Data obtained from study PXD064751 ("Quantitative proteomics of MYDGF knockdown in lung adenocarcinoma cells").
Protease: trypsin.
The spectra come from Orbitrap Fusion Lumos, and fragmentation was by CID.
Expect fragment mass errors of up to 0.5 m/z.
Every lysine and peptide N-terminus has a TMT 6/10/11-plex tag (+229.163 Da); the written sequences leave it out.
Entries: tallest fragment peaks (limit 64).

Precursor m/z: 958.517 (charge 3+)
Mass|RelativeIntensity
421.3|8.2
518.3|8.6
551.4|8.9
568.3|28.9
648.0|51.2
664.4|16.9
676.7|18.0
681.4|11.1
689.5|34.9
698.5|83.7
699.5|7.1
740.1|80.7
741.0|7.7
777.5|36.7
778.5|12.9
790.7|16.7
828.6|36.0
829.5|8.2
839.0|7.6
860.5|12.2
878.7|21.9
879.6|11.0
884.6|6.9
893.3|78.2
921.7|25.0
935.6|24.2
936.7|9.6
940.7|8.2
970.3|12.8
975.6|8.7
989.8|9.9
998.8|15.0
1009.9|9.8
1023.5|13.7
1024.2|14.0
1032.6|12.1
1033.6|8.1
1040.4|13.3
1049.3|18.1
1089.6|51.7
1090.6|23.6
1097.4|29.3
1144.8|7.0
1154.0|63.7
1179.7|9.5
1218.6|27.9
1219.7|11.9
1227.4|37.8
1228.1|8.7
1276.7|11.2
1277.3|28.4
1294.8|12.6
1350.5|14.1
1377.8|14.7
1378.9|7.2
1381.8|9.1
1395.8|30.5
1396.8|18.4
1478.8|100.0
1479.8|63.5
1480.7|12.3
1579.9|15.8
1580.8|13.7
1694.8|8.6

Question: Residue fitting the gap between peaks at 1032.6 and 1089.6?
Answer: Spacing 57.0 -> glycine (G), residue mass 57.0.

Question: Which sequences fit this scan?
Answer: IHALITGPFDTPYEGGFFLFVFR
Probability: 99%
Could also be: -

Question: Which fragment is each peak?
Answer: 421.3 [y(3)], 551.4 [b(3)], 568.3 [y(4)], 648.0 [b(10)^2], 664.4 [b(4)], 681.4 [y(5)], 689.5 [b(11)-H2O^2], 698.5 [b(11)^2], 740.1 [y(12)^2], 777.5 [b(5)], 778.5 [b(5)+i], 790.7 [y(13)^2], 828.6 [b(13)^2 or y(6)], 839.0 [y(14)-H2O^2], 860.5 [b(6)-H2O], 878.7 [b(6)], 879.6 [b(6)+i], 893.3 [b(14)^2], 921.7 [y(15)^2 or b(15)^2], 935.6 [b(7)], 936.7 [b(7)+i], 970.3 [y(16)^2], 975.6 [y(7)], 998.8 [y(17)^2], 1023.5 [b(17)^2], 1032.6 [y(8)], 1033.6 [y(8)+i], 1049.3 [y(18)^2], 1089.6 [y(9)], 1090.6 [y(9)+i], 1144.8 [b(19)-H2O^2], 1154.0 [b(19)^2], 1179.7 [b(9)], 1227.4 [b(20)^2], 1276.7 [b(21)^2 or b(10)-H2O], 1294.8 [b(10)], 1350.5 [b(22)^2], 1377.8 [b(11)-H2O], 1378.9 [b(11)-H2O+i], 1381.8 [y(11)], 1395.8 [b(11)], 1396.8 [b(11)+i], 1478.8 [y(12)], 1479.8 [y(12)+i], 1579.9 [y(13)], 1580.8 [y(13)+i], 1694.8 [y(14)]